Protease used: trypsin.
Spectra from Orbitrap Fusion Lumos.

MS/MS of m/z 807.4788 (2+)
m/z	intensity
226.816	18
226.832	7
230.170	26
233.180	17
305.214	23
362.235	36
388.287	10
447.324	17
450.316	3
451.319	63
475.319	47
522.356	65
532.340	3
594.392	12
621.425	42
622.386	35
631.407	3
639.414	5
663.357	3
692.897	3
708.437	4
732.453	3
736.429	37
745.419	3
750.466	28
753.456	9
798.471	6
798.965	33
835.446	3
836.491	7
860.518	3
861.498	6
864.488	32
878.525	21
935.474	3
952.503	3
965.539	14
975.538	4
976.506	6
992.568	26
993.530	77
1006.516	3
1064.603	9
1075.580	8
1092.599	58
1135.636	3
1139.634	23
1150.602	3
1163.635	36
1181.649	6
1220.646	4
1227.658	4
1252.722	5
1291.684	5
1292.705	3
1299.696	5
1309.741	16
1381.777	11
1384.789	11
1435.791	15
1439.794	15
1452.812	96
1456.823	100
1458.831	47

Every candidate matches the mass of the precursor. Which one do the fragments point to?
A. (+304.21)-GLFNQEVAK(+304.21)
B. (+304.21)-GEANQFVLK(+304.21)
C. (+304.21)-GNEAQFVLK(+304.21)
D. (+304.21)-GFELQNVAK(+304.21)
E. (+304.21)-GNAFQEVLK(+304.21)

Answer: A
b and y ions matched to peaks: 16 for A, 4 for B, 4 for C, 8 for D and 4 for E.

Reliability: near certain
Fragment assignments: {"whole tag": 305.214, "b1": 362.235, "a2": 447.324, "y1": 451.319, "b2": 475.319, "y2": 522.356, "a3": 594.392, "y3": 621.425, "b3": 622.386, "a4": 708.437, "y4-H2O": 732.453, "b4": 736.429, "y4": 750.466, "precursor-H2O^2": 798.471, "precursor-NH3^2": 798.965, "a5": 836.491, "y5-H2O": 860.518, "y5-NH3": 861.498, "b5": 864.488, "y5": 878.525, "a6": 965.539, "b6-NH3": 976.506, "y6": 992.568, "b6": 993.530, "a7": 1064.603, "b7-NH3": 1075.580, "b7": 1092.599, "a8": 1135.636, "y7": 1139.634, "b8": 1163.635, "y8": 1252.722}